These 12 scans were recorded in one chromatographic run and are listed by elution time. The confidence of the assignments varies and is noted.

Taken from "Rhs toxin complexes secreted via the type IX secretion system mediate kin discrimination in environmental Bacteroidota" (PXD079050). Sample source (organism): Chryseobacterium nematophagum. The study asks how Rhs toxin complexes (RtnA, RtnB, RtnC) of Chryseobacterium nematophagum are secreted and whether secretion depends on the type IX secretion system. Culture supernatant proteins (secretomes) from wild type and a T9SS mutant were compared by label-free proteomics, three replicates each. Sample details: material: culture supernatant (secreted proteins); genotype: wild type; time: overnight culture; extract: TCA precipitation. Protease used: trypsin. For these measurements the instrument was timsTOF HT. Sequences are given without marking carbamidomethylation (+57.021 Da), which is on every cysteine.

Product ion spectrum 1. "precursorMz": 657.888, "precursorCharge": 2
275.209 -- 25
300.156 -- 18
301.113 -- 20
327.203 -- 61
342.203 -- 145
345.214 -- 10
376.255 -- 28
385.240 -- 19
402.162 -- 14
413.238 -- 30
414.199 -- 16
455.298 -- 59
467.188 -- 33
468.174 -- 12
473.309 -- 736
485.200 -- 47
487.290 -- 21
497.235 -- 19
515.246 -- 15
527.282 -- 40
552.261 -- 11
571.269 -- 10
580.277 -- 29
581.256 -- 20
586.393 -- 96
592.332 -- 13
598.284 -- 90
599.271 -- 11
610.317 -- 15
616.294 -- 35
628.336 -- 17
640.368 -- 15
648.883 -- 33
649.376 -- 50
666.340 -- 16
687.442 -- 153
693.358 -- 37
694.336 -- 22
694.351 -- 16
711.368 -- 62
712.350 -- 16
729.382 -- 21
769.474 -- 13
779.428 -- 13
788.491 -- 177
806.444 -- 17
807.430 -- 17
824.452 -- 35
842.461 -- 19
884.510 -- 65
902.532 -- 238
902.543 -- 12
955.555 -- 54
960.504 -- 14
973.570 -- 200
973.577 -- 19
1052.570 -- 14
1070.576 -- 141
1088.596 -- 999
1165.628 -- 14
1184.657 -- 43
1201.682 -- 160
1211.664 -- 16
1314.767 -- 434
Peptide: LIDANTTIPTKK
Certainty: confident
Cleavages seen: 10 of 11
Measured neutral mass: 1313.761 Da
Explained peaks: y10 at 1088.596 | y4 at 473.309 | p at 1314.767 | y8 at 902.532 | y9 at 973.570 | y7 at 788.491 | y11 at 1201.682 | y6 at 687.442 | b3 at 342.203 | y10-18 at 1070.576 | y5 at 586.393 | b7-18 at 711.368 | internal PTK at 327.203 | y4-18 at 455.298 | y9-18 at 955.555 | p-17(2+) at 649.376 | y11-17 at 1184.657 | b5 at 527.282 | b8-18 at 824.452 | p-18(2+) at 648.883 | b4 at 413.238 | y3 at 376.255 | y2 at 275.209 | y9(2+) at 487.290 | b7 at 729.382 | internal DAN at 301.113 | b8 at 842.461 | internal IDA at 300.156 | b6 at 628.336 | b7-17 at 712.350 | internal IDAN at 414.199 | b6-18 at 610.317 | internal DANT at 402.162

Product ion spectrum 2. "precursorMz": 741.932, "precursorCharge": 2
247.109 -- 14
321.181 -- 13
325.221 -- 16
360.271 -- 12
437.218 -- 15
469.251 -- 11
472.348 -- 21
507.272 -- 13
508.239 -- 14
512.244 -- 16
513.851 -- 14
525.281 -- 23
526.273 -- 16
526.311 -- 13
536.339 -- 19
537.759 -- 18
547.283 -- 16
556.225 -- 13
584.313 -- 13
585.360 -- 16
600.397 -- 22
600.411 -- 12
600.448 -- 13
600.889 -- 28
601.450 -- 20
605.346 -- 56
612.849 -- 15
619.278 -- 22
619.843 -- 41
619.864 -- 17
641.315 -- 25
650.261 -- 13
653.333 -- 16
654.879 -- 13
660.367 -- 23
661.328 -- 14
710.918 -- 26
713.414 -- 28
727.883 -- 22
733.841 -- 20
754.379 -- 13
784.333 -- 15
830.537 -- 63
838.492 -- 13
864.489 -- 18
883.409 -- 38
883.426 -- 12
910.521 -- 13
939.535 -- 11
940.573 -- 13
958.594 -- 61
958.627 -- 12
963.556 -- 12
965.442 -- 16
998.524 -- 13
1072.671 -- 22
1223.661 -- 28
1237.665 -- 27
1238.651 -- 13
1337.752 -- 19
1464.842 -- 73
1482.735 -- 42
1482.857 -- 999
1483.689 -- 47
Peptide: (pyro)-QGDKIQTEKLIVK
Certainty: probable
Cleavages seen: 8 of 12
Measured neutral mass: 1481.849 Da
Explained peaks: p at 1482.857 | y7 at 830.537 | y8 at 958.594 | b8 at 883.409 | b11 at 1237.665 | b12-17(2+) at 660.367 | y10(2+) at 600.397 | y4 at 472.348 | y9(2+) at 536.339 | b6 at 653.333 | b5-17 at 508.239 | y5 at 600.448 | y8-18 at 940.573 | b7 at 754.379

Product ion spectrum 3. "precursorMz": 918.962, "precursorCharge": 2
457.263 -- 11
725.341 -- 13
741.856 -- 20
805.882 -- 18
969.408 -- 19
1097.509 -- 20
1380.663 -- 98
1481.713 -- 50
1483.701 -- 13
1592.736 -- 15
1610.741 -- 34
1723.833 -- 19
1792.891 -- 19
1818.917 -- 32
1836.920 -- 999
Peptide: LIETPSVKDEMNGTFR
Certainty: probable
Cleavages seen: 7 of 15
Measured neutral mass: 1835.909 Da
Explained peaks: p at 1836.920 | y12 at 1380.663 | y13 at 1481.713 | y14 at 1610.741 | y9 at 1097.509 | y15 at 1723.833 | y8 at 969.408 | y14(2+) at 805.882 | y14-18 at 1592.736 | y6 at 725.341 | b4 at 457.263

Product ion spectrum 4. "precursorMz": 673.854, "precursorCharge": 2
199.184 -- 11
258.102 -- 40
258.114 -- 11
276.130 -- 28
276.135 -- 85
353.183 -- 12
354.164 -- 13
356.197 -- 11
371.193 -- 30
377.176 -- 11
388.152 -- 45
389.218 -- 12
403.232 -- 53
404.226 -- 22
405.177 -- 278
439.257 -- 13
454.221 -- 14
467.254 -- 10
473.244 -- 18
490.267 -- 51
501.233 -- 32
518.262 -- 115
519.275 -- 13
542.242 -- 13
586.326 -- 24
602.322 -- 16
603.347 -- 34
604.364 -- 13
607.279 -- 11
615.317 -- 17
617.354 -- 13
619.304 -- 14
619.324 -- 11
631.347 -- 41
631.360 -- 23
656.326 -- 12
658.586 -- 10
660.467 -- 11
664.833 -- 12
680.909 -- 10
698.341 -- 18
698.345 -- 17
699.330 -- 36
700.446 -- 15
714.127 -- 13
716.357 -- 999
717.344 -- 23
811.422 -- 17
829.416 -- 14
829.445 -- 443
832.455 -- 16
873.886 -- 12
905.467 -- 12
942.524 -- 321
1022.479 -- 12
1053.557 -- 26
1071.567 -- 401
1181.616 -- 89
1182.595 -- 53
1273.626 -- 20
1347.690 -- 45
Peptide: FQEILPTDIDR
Certainty: confident
Cleavages seen: 7 of 10
Measured neutral mass: 1345.693 Da
Explained peaks: y6 at 716.357 | b7 at 829.445 | y9 at 1071.567 | y8 at 942.524 | b3 at 405.177 | b4 at 518.262 | y10-18 at 1181.616 | b2 at 276.135 | y3 at 403.232 | y10-17 at 1182.595 | a4 at 490.267 | b3-17 at 388.152 | b5 at 631.347 | y6-17 at 699.330 | a5 at 603.347 | b4-17 at 501.233 | internal QEI at 371.193 | y9-18 at 1053.557 | y6-18 at 698.345 | y5 at 619.304 | internal PTDID at 542.242 | internal QEI-18 at 353.183

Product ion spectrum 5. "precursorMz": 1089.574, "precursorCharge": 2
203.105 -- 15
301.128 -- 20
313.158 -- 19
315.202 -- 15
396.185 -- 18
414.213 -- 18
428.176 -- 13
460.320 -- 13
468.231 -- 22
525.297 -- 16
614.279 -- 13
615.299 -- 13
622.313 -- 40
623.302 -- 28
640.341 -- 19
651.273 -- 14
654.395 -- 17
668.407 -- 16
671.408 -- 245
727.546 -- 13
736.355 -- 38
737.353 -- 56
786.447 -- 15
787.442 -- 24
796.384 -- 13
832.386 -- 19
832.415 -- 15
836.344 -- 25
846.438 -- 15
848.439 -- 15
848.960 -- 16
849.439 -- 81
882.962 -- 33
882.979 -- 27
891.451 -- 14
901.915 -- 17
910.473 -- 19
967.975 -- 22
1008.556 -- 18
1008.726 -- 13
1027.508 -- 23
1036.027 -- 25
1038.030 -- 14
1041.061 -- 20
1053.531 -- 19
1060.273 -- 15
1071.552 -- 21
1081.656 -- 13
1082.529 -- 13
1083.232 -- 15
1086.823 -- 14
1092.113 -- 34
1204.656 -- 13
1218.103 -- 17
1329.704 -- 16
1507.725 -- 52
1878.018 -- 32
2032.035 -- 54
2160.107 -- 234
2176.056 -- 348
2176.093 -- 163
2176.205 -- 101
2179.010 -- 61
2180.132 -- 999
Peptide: NWLAHNLGANTSLDPNTLVK
Certainty: probable
Cleavages seen: 9 of 19
Measured neutral mass: 2177.133 Da
Explained peaks: y6 at 671.408 | b7 at 849.439 | b19 at 2032.035 | b14 at 1507.725 | b5 at 622.313 | b6 at 736.355 | y17(2+) at 882.962 | y18 at 1878.018 | b4-17 at 468.231 | b2 at 301.128 | b3 at 414.213 | b17-17(2+) at 901.915 | y13 at 1329.704 | b7-17 at 832.415 | y7 at 786.447 | y4 at 460.320 | internal DPNT at 428.176

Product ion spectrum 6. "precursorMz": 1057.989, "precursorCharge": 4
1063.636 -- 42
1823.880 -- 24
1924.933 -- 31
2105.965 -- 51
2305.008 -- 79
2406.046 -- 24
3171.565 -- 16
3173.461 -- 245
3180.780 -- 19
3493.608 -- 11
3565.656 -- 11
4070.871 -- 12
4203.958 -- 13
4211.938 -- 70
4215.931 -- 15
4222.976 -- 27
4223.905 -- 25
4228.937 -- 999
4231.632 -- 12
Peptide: GTGIGDYAYLAQKEENLTPYQEYLEGQGGRDDGGYDASK
Certainty: possible
Measured neutral mass: 4227.927 Da
Explained peaks: p at 4228.937 | y21 at 2305.008 | b18 at 1924.933 | y22 at 2406.046 | b17 at 1823.880 | y37 at 4070.871 | y32 at 3565.656

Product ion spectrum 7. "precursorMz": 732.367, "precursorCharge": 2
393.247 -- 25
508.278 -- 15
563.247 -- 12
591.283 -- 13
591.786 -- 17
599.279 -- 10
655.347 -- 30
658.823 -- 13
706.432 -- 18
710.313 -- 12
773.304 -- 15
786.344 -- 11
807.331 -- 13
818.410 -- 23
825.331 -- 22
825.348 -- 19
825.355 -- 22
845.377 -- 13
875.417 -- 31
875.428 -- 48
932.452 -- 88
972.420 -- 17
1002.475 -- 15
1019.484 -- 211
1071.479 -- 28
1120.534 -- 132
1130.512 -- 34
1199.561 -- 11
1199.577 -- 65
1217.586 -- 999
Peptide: FVPTSGGYFDFVK
Certainty: confident
Cleavages seen: 9 of 12
Measured neutral mass: 1462.719 Da
Explained peaks: y11 at 1217.586 | y9 at 1019.484 | y10 at 1120.534 | y8 at 932.452 | y11-18 at 1199.577 | y7 at 875.428 | y5 at 655.347 | b10 at 1071.479 | y3 at 393.247 | y6 at 818.410 | y4 at 508.278 | internal PTSGGY at 563.247

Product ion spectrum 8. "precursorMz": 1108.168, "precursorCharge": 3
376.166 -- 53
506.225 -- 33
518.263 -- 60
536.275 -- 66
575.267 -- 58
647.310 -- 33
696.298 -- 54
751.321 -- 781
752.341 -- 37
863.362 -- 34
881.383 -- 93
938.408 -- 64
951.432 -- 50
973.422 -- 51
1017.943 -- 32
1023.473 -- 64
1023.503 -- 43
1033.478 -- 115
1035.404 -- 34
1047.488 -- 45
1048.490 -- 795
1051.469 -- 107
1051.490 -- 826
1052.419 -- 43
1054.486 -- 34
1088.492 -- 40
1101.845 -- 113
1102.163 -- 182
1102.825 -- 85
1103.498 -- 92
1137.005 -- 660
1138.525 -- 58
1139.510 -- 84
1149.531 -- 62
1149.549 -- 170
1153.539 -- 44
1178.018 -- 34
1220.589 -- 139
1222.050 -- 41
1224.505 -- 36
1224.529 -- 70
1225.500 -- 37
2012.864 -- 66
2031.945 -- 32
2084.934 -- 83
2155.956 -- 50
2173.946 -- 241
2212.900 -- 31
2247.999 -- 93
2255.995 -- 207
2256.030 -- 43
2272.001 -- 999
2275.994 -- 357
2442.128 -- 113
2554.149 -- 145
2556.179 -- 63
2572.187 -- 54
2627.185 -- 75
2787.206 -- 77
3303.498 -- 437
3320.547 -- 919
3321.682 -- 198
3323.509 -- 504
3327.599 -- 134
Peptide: SFTTVCGGAGIPYNQDFESAATPSIPMCTSR
Certainty: probable
Cleavages seen: 10 of 30
Measured neutral mass: 3321.482 Da
Explained peaks: y20 at 2272.001 | b11 at 1051.490 | y9 at 1048.490 | y6 at 751.321 | b21 at 2173.946 | p-18(3+) at 1102.163 | b25-18 at 2554.149 | y11 at 1220.589 | b11-18 at 1033.478 | y22 at 2442.128 | b9 at 881.383 | b20-18 at 2084.934 | y26 at 2787.206 | y25 at 2627.185 | b5 at 536.275 | b10 at 938.408 | y10 at 1149.531 | b5-18 at 518.263 | y10(2+) at 575.267 | b6 at 696.298 | b25 at 2572.187 | y6(2+) at 376.166 | y8 at 951.432 | b21-18 at 2155.956 | b9-18 at 863.362

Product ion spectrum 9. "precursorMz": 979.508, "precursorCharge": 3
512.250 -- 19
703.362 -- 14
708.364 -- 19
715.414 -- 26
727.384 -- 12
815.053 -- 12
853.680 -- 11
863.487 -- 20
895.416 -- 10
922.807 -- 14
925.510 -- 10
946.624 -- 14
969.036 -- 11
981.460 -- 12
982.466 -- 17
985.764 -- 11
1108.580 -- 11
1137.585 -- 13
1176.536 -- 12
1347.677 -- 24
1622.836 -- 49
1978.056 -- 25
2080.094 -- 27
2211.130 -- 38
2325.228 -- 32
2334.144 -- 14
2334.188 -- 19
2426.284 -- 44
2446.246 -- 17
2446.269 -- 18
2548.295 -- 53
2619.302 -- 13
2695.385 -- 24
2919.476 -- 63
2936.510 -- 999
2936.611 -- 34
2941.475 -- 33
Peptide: GPTGAQTLMTEVKPFQLGSMFAQAGAGLK
Certainty: probable
Cleavages seen: 7 of 28
Measured neutral mass: 2935.502 Da
Explained peaks: p at 2936.510 | y16 at 1622.836 | y21 at 2211.130 | y20 at 2080.094 | y8 at 715.414 | b6 at 512.250 | b8-18 at 708.364 | y12 at 1137.585 | y18(2+) at 925.510

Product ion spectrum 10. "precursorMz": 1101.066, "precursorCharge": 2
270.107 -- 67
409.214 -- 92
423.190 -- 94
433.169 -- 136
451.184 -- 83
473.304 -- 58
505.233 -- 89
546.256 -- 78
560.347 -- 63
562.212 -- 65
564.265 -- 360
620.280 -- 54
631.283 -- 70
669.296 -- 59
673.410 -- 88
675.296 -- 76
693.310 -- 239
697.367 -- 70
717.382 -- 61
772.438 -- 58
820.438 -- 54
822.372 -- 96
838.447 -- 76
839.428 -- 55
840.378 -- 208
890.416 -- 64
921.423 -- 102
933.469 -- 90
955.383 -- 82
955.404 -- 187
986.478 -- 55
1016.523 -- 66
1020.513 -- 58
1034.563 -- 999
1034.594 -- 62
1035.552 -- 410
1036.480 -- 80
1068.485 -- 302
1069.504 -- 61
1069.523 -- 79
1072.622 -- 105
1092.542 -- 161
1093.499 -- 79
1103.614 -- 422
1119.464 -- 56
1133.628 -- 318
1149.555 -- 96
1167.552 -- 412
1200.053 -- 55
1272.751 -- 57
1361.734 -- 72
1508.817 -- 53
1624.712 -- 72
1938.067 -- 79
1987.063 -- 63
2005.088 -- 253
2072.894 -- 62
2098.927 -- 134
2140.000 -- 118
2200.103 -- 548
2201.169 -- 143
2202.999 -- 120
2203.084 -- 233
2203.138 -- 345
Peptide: DATYIEFDLVPVTNTISFR
Certainty: confident
Cleavages seen: 9 of 18
Measured neutral mass: 2200.117 Da
Explained peaks: y9 at 1034.563 | b10 at 1167.552 | b5 at 564.265 | y10 at 1133.628 | b9 at 1068.485 | b6 at 693.310 | b7 at 840.378 | b8 at 955.404 | p-17(2+) at 1092.542 | b4-18 at 433.169 | b7-18 at 822.372 | b10-18 at 1149.555 | a4 at 423.190 | y3 at 409.214 | b4 at 451.184 | b5-18 at 546.256 | b6-18 at 675.296 | y7 at 838.447 | y12 at 1361.734 | b3-18 at 270.107 | y7-18 at 820.438 | y13 at 1508.817

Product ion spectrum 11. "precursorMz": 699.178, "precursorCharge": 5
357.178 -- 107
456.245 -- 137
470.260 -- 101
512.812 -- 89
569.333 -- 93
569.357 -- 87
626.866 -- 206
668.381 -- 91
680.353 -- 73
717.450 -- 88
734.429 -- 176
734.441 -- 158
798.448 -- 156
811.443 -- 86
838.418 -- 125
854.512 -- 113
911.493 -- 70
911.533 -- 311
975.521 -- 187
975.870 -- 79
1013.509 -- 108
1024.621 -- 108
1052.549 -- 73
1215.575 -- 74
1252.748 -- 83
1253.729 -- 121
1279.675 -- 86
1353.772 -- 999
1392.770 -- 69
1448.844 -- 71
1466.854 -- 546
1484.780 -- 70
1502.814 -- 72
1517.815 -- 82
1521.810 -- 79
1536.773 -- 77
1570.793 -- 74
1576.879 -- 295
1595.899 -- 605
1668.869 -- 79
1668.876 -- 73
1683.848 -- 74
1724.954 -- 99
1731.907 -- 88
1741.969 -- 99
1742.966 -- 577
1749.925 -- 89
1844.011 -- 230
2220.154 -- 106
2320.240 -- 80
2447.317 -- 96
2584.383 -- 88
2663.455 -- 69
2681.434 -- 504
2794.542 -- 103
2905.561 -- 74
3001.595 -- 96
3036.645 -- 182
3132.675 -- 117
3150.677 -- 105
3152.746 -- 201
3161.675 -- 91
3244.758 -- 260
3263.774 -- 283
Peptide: DLLNIELPHKVNDFTFEITDLLGHSLIKEK
Certainty: confident
Cleavages seen: 20 of 29
Measured neutral mass: 3490.854 Da
Explained peaks: y12 at 1353.772 | y14 at 1595.899 | y15 at 1742.966 | y13 at 1466.854 | y23 at 2681.434 | y8 at 911.533 | y28 at 3263.774 | y16 at 1844.011 | y11(2+) at 626.866 | y26 at 3036.645 | y14(2+) at 798.448 | b4 at 456.245 | y27-18 at 3132.675 | y7 at 854.512 | b17(2+) at 1013.509 | y9 at 1024.621 | internal NIE at 357.178 | y19 at 2220.154 | y27 at 3150.677 | y24 at 2794.542 | internal LNIE at 470.260 | y15-18 at 1724.954 | y21 at 2447.317 | b5 at 569.333 | y12-18(2+) at 668.381 | b15 at 1749.925 | y9(2+) at 512.812 | b15-18 at 1731.907 | y6 at 717.450 | y22 at 2584.383 | y10(2+) at 569.357 | b7 at 811.443 | y25-18 at 2905.561 | b6-18 at 680.353 | y13-18 at 1448.844 | b13-17 at 1484.780 | y23-18 at 2663.455

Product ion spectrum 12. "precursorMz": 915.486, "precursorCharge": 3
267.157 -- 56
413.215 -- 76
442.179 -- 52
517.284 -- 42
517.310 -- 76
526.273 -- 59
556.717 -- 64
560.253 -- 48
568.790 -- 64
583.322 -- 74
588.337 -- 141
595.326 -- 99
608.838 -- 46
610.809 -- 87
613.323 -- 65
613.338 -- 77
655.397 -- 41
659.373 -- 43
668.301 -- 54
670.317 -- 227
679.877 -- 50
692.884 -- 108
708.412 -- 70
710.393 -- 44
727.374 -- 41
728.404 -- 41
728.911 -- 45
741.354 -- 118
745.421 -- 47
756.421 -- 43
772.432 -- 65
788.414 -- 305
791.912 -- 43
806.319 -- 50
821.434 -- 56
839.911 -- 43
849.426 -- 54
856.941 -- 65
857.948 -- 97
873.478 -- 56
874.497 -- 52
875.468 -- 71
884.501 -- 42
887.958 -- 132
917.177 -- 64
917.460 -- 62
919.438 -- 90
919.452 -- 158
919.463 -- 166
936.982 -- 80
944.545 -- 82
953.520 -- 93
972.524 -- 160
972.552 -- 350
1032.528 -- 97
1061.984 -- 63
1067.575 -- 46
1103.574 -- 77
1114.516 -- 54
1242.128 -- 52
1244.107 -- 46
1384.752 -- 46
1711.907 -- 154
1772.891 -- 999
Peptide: AGANVSIIFVPPAFAADAIMEAAEAGIK
Certainty: probable
Cleavages seen: 11 of 27
Measured neutral mass: 2743.436 Da
Explained peaks: y18 at 1772.891 | b10 at 972.552 | y8 at 788.414 | y9 at 919.452 | y6 at 588.337 | b7-18 at 595.326 | y10 at 1032.528 | b7 at 613.338 | y11 at 1103.574 | b5 at 413.215 | b8-18 at 708.412 | b9 at 873.478 | b14 at 1384.752 | y7 at 659.373